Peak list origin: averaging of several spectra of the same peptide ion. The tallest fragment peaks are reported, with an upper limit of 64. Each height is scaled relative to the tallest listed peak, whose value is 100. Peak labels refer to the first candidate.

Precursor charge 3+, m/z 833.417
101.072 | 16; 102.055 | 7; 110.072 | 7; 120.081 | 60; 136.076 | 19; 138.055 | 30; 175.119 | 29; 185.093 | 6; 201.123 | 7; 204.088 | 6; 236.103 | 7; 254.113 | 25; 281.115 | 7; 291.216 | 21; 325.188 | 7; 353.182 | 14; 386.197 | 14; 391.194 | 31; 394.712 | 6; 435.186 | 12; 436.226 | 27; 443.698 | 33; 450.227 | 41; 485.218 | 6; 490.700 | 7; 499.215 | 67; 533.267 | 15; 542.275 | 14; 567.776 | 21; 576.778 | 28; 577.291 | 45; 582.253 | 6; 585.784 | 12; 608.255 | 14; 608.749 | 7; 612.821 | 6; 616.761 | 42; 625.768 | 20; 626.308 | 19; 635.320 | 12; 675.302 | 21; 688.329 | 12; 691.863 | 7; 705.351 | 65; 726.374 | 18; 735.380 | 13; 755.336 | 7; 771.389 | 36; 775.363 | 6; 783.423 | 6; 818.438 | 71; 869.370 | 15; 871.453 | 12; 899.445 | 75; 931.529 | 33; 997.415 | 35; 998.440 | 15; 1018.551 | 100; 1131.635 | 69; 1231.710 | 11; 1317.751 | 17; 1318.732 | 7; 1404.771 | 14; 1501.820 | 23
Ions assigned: 175.119 -> y1 | 391.194 -> y3 | 577.291 -> y5 | 705.351 -> y6 | 353.182 -> y6 2+ | 818.438 -> y7 | 931.529 -> y8 | 1018.551 -> y9 | 1131.635 -> y10 | 1317.751 -> y12 | 1404.771 -> y13 | 1501.820 -> y14 | 869.370 -> b6 | 435.186 -> b6 2+ | 997.415 -> b7 | 499.215 -> b7 2+ | 688.329 -> y6-NH3 | 771.389 -> b6-H3PO4 | 386.197 -> b6-H3PO4 2+ | 899.445 -> b7-H3PO4 | 450.227 -> b7-H3PO4 2+ | 490.700 -> b7-NH3 2+ | 542.275 -> b9-H3PO4 2+ | 582.253 -> b9-H2O 2+ | 585.784 -> b10-H3PO4 2+ | 625.768 -> b10-H2O 2+ | 635.320 -> b11-H3PO4 2+ | 675.302 -> b11-H2O 2+ | 691.863 -> b12-H3PO4 2+ | 735.380 -> b13-H3PO4 2+ | 775.363 -> b13-H2O 2+ | 185.093 -> internal PS | 201.123 -> internal LS | 101.072 -> Q immonium | 102.055 -> E immonium
Best candidate: (itraq4)-SRES(ph)ANQPSSVLSLLQSVSER - 50%; else (itraq4)-S(ph)RESANQPSSVLSLLQSVSER - 45%
Same sequence; the site is what is uncertain.
From protein: Beta/gamma crystallin domain-containing protein 3 (Crybg3, Q80W49)
Protein positions: 149-169

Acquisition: This sample is of Mus musculus origin. The experiment used HCD for fragmentation.